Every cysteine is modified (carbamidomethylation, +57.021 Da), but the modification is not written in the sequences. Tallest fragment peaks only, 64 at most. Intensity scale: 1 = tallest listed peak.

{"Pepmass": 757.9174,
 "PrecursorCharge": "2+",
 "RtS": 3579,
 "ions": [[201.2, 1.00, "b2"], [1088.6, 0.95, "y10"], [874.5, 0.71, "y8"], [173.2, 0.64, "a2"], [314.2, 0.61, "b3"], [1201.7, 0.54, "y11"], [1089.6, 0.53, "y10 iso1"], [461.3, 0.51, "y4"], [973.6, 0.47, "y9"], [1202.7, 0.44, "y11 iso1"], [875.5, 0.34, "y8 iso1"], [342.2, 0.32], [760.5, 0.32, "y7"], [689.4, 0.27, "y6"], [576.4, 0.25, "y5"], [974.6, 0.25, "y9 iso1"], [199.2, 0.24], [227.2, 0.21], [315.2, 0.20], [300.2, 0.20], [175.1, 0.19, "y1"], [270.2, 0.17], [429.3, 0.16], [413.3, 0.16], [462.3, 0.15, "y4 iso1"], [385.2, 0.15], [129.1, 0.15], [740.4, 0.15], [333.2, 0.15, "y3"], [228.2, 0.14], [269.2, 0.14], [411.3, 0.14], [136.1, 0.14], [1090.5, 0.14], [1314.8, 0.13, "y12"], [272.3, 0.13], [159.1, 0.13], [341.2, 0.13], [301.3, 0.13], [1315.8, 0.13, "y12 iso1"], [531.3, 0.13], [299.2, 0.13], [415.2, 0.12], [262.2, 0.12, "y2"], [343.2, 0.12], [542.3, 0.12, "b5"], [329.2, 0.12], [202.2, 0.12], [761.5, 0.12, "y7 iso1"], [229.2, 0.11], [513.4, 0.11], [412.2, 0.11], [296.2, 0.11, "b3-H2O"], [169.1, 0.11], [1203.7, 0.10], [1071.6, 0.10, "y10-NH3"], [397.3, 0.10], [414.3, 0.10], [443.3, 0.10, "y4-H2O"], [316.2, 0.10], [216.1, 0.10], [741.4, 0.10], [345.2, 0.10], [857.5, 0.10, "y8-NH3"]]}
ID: SLLLDVNALDQASR
ID confidence: 0.99
Intensity explained: 64%
Bond coverage: 12 of 13
Protein's organism: Trypanosoma brucei
Residues whose order the peaks leave open: S1-L2

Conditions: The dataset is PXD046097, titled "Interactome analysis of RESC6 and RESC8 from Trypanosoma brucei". Sample source (organism): Trypanosoma brucei. Biotin labelling (100 µM, 20 min), mitochondrial isolation, streptavidin bead pulldown, SDS-aided on-bead precipitation and trypsin digestion; nano-LC on a 65 cm CSH C18 column, Orbitrap Fusion Lumos, DDA with HCD and ion trap MS2. Sample conditions: strain: procyclic form 29-13; material: mitochondrial extract; extract: streptavidin pulldown of biotinylated proteins; genotype: RESC8-TurboID, RESC14 RNAi. The protease used was trypsin. Measured on Orbitrap Fusion Lumos (HCD). MS2 resolution: low (0.5 m/z tolerance).